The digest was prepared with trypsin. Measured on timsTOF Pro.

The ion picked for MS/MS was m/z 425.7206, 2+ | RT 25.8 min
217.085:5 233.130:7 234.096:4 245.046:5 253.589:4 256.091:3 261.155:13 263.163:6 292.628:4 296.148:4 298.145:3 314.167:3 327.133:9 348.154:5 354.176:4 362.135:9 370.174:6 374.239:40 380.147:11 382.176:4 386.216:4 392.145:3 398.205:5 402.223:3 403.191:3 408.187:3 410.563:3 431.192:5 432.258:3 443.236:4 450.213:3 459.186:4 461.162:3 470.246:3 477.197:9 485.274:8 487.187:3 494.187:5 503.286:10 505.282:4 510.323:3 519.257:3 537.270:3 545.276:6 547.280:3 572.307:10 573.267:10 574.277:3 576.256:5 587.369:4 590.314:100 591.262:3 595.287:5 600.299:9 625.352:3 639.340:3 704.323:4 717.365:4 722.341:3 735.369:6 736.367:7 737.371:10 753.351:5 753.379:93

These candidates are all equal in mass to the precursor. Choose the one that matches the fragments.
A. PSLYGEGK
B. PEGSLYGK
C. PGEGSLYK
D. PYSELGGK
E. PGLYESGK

The answer is D.

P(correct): 99%
Peak assignments:
| m/z | ion |
|---|---|
| 261.16 | y3 |
| 374.24 | y4 |
| 503.29 | y5 |
| 590.31 | y6 |
| 753.38 | y7 |
| 348.15 | b3 |
| 477.20 | b4 |
| 704.32 | b7 |
| 485.27 | y5-H2O |
| 572.31 | y6-H2O |
| 735.37 | y7-H2O |
| 459.19 | b4-H2O |
| 233.13 | a2 |
| 362.14 | int(YSE-H2O) |
| 380.15 | int(YSE) |